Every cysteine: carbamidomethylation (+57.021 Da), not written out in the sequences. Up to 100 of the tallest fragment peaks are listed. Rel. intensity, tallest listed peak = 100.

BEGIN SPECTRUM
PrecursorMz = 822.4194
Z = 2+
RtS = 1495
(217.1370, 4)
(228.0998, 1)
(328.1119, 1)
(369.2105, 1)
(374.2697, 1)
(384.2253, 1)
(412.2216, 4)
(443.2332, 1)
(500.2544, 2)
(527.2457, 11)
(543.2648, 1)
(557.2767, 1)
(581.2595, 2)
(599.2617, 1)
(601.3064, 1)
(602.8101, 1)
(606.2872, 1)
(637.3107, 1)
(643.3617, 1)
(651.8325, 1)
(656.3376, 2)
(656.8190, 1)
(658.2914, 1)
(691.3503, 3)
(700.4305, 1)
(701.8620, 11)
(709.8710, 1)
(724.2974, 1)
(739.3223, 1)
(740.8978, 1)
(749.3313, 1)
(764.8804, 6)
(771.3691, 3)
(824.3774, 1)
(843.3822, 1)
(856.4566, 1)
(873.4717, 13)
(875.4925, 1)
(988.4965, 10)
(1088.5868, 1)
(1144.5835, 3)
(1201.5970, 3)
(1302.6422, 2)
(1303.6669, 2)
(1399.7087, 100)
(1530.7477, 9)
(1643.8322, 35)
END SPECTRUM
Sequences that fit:
1. IMPTGGVDPDEASVKK | near certain, 99%
Calculated mass: 1642.8236 Da
Mass error: +0.4 ppm
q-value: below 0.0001
Observed mass: 1642.824 Da
Order not fixed by the main ion series: P9-K16
Fragment ions:
ion	m/z
a2	217.1370
int(DPD)	328.1119
int(PTGGV)	412.2216
b4	443.2332
b5	500.2544
int(PTGGVD)	527.2457
b6	557.2767
y12²⁺	601.3064
y13²⁺	651.8325
b7	656.3376
y14-H2O²⁺	691.3503
b8	771.3691
y8	873.4717
y9	988.4965
y11	1144.5835
y12	1201.5970
y13	1302.6422
y14	1399.7087
y15	1530.7477
p	1643.8322

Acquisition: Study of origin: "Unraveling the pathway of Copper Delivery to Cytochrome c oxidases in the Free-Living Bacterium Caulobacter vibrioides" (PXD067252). The biological material was derived from Caulobacter vibrioides NA1000. Experimental condition: strain: NA1000; material: whole cells. Proteins were cut into peptides with trypsin. What were the spectra measured on? timsTOF Pro.